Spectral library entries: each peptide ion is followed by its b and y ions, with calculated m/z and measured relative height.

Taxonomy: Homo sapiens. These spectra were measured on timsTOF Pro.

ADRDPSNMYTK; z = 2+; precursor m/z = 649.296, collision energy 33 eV
  (411.22,64%) (y3)
  (458.20,100%) (b4)
  (542.26,71%) (y4)
  (656.31,85%) (y5)
  (756.33,83%) (b7)
  (840.39,47%) (y7)
  (887.37,67%) (b8)
  (1050.43,98%) (b9)
  (1151.48,55%) (b10)

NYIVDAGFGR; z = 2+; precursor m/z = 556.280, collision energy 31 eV
  (278.11,91%) (b2)
  (379.21,68%) (y3)
  (391.20,52%) (b3)
  (507.27,51%) (y5)
  (605.29,64%) (b5)
  (622.29,75%) (y6)
  (721.36,100%) (y7)
  (834.45,62%) (y8)

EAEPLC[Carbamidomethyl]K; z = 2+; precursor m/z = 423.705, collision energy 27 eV
  (307.14,100%) (y2)
  (420.23,41%) (y3)
  (517.28,69%) (y4)
  (646.32,66%) (y5)
  (717.36,90%) (y6)